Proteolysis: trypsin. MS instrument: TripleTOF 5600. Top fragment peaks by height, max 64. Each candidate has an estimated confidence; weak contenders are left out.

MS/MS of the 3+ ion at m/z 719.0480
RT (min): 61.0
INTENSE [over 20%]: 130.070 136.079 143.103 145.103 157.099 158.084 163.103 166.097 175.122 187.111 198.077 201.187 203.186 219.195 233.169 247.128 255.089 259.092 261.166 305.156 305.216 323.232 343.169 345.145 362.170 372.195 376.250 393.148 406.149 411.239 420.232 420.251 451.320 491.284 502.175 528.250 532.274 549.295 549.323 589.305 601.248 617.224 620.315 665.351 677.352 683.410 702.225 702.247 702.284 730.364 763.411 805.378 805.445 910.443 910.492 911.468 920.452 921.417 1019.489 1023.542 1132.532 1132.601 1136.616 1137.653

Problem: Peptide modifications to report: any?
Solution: Yes. Mods: an iTRAQ 8-plex tag on the N-terminus.

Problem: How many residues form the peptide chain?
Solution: 16 residues in total.

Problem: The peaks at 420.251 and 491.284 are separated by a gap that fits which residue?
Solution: Observed difference: 71.033. Matching residue: alanine (A). Residue mass: 71.037.

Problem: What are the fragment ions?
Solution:
y1: 175.122
y4: 549.323
y6: 763.411
y7: 910.492
b1: 420.251
b2: 491.284
b3: 620.315
b4: 677.352
b6: 920.452
b7: 1019.489
b8: 1132.601
y2-NH3: 305.156
int QDV: 343.169
whole tag: 305.216

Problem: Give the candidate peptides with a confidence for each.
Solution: [iTRAQ8plex]-DAEGQDVLLFVDNIFR 0.99

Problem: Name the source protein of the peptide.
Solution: ATP synthase subunit beta (Ahy_B09g099922, A0A444XW75), residues 336 to 351 (shared; other genes: 1).

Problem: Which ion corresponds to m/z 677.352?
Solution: The ion observed at m/z 677.352 is b4. It represents the first 4 residues (DAEG), charge 1+.